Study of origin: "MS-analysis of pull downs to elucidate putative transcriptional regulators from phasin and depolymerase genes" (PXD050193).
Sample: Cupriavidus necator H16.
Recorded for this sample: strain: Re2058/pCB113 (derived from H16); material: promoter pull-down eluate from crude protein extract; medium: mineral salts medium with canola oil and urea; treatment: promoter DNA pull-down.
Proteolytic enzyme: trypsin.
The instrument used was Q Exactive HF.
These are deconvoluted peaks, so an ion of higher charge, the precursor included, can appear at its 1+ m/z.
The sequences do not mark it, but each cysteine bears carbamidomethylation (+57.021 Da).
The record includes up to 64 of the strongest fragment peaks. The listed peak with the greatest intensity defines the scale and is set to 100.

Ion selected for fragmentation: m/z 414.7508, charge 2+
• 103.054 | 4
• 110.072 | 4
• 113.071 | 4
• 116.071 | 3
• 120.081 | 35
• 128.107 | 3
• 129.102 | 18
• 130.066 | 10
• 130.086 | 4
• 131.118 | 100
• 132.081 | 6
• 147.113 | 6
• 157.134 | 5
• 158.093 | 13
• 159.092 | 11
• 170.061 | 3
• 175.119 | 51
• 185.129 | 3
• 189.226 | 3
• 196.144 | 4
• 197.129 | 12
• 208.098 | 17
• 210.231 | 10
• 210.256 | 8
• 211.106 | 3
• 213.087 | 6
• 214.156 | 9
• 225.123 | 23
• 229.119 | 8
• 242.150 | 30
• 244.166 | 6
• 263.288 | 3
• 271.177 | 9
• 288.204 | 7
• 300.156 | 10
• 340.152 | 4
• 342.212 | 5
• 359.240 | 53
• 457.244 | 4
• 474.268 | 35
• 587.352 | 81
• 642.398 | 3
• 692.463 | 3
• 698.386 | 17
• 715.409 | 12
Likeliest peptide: LQLDALR (very strong)
Monoisotopic mass: 827.4865 Da
Share of listed intensity explained: 56%
Bond coverage: 6 of 6
Precursor neutral mass: 827.487 Da
Order not fixed by the main ion series: none
Marked peaks: 157.134 (internal AL-28), 158.093 (y1-17), 175.119 (y1), 185.129 (internal AL), 214.156 (a2), 225.123 (b2-17), 229.119 (internal LD), 242.150 (b2), 271.177 (y2-17), 288.204 (y2), 300.156 (internal LDA), 342.212 (y3-17), 359.240 (y3), 457.244 (y4-17), 474.268 (y4), 587.352 (y5), 698.386 (y6-17), 715.409 (y6)